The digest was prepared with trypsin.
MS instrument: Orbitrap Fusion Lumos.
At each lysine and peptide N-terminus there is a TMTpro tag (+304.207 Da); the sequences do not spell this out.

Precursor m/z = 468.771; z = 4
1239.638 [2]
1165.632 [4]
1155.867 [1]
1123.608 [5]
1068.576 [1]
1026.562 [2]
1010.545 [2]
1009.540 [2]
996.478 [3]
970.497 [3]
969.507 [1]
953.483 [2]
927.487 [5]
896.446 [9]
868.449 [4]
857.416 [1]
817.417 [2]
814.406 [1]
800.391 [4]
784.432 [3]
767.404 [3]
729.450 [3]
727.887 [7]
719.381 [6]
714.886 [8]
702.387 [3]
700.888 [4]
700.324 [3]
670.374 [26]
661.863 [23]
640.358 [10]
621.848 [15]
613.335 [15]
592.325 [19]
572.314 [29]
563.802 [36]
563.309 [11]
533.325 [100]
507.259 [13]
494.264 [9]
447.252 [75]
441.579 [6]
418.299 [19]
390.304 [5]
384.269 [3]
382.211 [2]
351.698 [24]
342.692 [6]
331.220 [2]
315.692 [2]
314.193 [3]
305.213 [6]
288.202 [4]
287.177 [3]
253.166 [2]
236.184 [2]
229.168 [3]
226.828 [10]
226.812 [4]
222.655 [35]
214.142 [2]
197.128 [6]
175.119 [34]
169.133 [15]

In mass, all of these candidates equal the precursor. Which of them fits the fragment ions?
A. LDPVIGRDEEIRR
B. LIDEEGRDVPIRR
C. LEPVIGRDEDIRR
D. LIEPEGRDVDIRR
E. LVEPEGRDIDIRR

A, LDPVIGRDEEIRR.

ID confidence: very high, 99%
Labelled peaks:
- PV-28 internal, 169.133
- y1, 175.119
- PV internal, 197.128
- y3-17^2+, 214.142
- y3^2+, 222.655
- y4^2+, 287.177
- tag ion, 305.213
- y2-17, 314.193
- y2, 331.220
- y5-18^2+, 342.692
- y5^2+, 351.698
- a1, 390.304
- b1, 418.299
- y11^3+, 447.252
- y8-17^2+, 507.259
- b2, 533.325
- y9-18^2+, 563.309
- y9-17^2+, 563.802
- y9^2+, 572.314
- y10-17^2+, 613.335
- y10^2+, 621.848
- y11-17^2+, 661.863
- y11^2+, 670.374
- y5, 702.387
- b10^2+, 714.886
- y12-17^2+, 719.381
- y12^2+, 727.887
- b4, 729.450
- y6-17, 800.391
- y6, 817.417